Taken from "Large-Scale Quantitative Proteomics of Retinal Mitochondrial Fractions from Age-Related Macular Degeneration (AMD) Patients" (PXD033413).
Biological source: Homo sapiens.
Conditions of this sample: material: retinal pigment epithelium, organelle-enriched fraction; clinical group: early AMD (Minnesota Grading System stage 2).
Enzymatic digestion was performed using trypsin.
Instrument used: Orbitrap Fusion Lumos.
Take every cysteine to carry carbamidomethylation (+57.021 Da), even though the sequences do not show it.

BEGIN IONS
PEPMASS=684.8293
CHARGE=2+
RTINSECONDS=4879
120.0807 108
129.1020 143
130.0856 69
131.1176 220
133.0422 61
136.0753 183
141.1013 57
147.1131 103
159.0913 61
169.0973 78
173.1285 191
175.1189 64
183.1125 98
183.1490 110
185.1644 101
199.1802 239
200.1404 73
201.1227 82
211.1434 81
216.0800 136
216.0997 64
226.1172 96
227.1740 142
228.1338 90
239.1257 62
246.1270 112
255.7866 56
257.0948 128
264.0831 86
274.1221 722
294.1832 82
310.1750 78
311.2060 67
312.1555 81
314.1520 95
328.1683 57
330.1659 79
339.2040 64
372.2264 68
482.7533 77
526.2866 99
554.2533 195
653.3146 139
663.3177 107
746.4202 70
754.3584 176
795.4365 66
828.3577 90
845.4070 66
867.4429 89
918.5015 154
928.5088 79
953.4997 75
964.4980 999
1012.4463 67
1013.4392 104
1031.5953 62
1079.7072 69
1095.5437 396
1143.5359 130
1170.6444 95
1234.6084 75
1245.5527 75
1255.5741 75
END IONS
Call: ICMPLTVDEYK
Reliability: 99%
Other contenders: n/a
Modified residues: only the fixed ones
Chemical formula: C60H97N13O19S2
Monoisotopic mass: 1367.6465 Da
Error: -1.8 ppm
Bond coverage: 9 of 10
Protein's organism: Homo sapiens
Residues the ladder does not order: D8-E9
Assignments: y1-H2O at 129.1020, y1-NH3 at 130.0856, C(cam) immonium at 133.0422, Y immonium at 136.0753, y1 at 147.1131, int TV-CO at 173.1285, int TV-H2O at 183.1125, int PL-CO at 183.1490, int TV at 201.1227, int PL at 211.1434, a2 at 246.1270, b2 at 274.1221, y2 at 310.1750, y8²⁺ at 482.7533, int PLTVD at 526.2866, y4 at 554.2533, y5 at 653.3146, y6 at 754.3584, y7 at 867.4429, y8 at 964.4980, y9 at 1095.5437, y10 at 1255.5741